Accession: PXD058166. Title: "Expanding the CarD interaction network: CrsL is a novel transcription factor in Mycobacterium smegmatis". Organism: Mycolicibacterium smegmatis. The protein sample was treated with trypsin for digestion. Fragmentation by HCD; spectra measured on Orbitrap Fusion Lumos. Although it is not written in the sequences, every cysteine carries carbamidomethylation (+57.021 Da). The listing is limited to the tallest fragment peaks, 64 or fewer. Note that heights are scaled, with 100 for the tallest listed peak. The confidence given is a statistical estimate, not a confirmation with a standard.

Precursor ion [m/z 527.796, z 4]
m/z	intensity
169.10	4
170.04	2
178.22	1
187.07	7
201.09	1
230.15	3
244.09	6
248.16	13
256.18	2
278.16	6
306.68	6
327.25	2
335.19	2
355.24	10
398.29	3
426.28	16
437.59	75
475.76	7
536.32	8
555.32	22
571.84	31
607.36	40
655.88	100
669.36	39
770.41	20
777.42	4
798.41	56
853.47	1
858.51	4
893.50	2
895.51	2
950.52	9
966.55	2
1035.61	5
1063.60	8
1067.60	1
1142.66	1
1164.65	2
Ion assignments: 248.16 = y2, 858.51 = y8, 536.32 = y10²⁺, 1142.66 = y11, 571.84 = y11²⁺, 607.36 = y12²⁺, 655.88 = y13²⁺, 437.59 = y13³⁺, 777.42 = y16²⁺, 256.18 = b2, 355.24 = b3, 426.28 = b4, 555.32 = b5, 278.16 = b5²⁺, 306.68 = b6²⁺, 669.36 = b7, 335.19 = b7²⁺, 798.41 = b8, 230.15 = y2-H2O, 327.25 = a3, 398.29 = a4, 770.41 = a8, 169.10 = internal PA, 187.07 = internal EG, 201.09 = internal AE, 244.09 = internal EGG
Proposed sequence: RVVAEGGEPAAGRPVLMGITK
ID confidence: 0.99
Modifications: none
Matched intensity: 92%
Cleavages seen: 12 of 20
Protein: DNA-directed RNA polymerase subunit beta' (rpoC, A0QS66)
Precursor neutral mass: 2107.155 Da
Order not fixed by the main ion series: R1-V2, G12-R13, P14-I19, T20-K21